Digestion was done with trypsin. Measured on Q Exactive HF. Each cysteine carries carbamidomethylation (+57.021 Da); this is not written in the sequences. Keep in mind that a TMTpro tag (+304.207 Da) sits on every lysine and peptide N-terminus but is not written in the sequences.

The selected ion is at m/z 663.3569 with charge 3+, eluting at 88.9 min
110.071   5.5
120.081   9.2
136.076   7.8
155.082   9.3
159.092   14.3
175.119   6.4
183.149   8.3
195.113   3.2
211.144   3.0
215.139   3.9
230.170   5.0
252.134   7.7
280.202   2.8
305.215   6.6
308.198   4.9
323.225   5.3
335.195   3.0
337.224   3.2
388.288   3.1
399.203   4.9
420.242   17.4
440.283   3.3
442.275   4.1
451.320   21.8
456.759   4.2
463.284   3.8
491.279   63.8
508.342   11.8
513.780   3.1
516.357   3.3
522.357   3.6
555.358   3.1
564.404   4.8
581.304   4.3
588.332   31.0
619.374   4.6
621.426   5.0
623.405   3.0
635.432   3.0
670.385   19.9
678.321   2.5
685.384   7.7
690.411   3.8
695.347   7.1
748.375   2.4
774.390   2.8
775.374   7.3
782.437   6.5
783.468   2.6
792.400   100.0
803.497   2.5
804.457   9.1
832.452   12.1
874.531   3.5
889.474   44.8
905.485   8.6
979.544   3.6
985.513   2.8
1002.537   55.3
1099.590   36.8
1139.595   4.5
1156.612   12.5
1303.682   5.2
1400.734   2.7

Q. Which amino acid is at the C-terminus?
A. Arginine, written R.

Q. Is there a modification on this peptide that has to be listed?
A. Negative.

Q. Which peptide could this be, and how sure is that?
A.
#1 DAPPFGPPIPNGTTFR | 0.99

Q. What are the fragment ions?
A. 792.400 y7, 491.279 b2, 1002.537 y9, 889.474 b6, 1099.590 y10, 588.332 b3, 420.242 b1, 1156.612 y11, 832.452 b5, 155.082 internal-GP, 120.081 imm. F, 804.457 a5, 905.485 y8, 183.149 internal-PI-CO, 252.134 internal-GPP, 685.384 b4, 775.374 y7-NH3, 695.347 y6, 305.215 intact tag, 175.119 y1, 1303.682 y12, 399.203 internal-PPFG, 308.198 internal-PPI, 1139.595 y11-NH3, 581.304 y5, 463.284 a2, 195.113 internal-PP, 211.144 internal-PI, 985.513 y9-NH3, 774.390 y7-H2O, 1400.734 y13, 678.321 y6-NH3

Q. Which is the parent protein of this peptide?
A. Signal-induced proliferation-associated 1 like 3 (Sipa1l3, F1LYG2), residues 766 to 781.

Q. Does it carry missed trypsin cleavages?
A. The peptide contains none.

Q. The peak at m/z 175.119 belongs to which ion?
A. m/z 175.119 is assigned as y1, that is, the last residue (R), charge 1+.

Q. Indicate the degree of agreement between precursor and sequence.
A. From the calculated m/z, 663.3569, an error of 0.0 ppm follows.